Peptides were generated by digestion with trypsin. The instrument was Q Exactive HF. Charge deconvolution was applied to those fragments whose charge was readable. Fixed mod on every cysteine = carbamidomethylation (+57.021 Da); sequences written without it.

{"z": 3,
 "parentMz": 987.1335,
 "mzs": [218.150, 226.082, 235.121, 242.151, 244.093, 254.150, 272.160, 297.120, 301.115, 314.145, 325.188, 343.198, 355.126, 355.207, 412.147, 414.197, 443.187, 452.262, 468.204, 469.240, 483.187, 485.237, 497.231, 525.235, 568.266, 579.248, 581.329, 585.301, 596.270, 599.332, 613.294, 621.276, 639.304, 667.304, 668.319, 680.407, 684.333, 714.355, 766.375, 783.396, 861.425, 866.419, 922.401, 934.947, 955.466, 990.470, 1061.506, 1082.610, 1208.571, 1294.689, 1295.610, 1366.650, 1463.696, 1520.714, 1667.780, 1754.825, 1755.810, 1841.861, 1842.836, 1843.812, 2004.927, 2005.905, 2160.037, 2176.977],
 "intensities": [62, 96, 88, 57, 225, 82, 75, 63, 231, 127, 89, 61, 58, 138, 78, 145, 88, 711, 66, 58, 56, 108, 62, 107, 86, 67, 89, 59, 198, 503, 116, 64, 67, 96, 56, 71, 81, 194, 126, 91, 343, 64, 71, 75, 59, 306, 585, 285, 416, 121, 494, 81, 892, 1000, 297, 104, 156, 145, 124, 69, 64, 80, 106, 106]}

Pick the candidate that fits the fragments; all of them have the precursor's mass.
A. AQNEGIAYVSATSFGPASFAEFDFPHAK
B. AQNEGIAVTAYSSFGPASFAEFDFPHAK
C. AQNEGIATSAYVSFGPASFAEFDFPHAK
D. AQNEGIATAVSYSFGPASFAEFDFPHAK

Select B (AQNEGIAVTAYSSFGPASFAEFDFPHAK). Matches among the b and y ions: 19 for A, 23 for B, 19 for C and 21 for D.

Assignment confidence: 99%
Matched peaks:
ion	m/z
y2	218.150
internal-NE-H2O	226.082
internal-PH	235.121
internal-GIA	242.151
internal-NE	244.093
internal-AVT-H2O	254.150
internal-AVT	272.160
b3-NH3	297.120
internal-NEG	301.115
b3	314.145
internal-AVTA	343.198
y3	355.207
internal-NEGI	414.197
b4	443.187
y4	452.262
b5-NH3	483.187
a6	585.301
b6-NH3	596.270
y5	599.332
b6	613.294
y11-H2O 2+	639.304
b7-NH3	667.304
b7	684.333
y6	714.355
b8-NH3	766.375
b8	783.396
y7	861.425
y8	990.470
y9	1061.506
y10	1208.571
y11	1295.610
y12	1366.650
y13	1463.696
y14	1520.714
y15	1667.780
y16	1754.825
y17	1841.861
y18	2004.927
y20	2176.977